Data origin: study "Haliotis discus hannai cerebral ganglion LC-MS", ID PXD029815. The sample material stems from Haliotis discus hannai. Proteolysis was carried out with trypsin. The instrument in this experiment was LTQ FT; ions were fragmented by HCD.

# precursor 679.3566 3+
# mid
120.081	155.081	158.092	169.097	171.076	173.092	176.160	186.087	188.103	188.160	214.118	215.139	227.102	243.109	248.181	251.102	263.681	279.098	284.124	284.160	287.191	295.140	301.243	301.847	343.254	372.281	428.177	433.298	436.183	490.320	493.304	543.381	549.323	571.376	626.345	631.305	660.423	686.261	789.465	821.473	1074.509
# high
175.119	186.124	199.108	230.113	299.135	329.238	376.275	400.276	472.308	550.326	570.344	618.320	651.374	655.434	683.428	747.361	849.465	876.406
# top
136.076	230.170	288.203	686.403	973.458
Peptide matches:
#1 K[+229.1629]NVDYLTPEETNDLR, probability 0.99
Modifications: a TMT 6/10/11-plex tag on K1; Elemental formula: C85[13C]4H143N22[15N]O31; Precursor mass error: +2.7 ppm; Explained intensity: 57%; Protein: Hemocyanin type 1 (A0A7R6RYX0); Protein positions: 857-871; Neutral mass: 2035.048 Da
Fragment ions: 230.170 = tag ion; 686.403 = b4; 288.203 = y2; 973.458 = y8; 136.076 = Imm-Y; 472.308 = b2; 175.119 = y1; 849.465 = b5; 186.124 = int. NV-28; 618.320 = y5; 747.361 = y6; 876.406 = y7; 199.108 = int. TP; 227.102 = int. PE; 1074.509 = y9; 251.102 = int. DY-28; 821.473 = a5; 214.118 = int. NV; 543.381 = a3; 571.376 = b3; 215.139 = int. LT; 158.092 = y1-17; 279.098 = int. DY; 686.261 = int. PEETND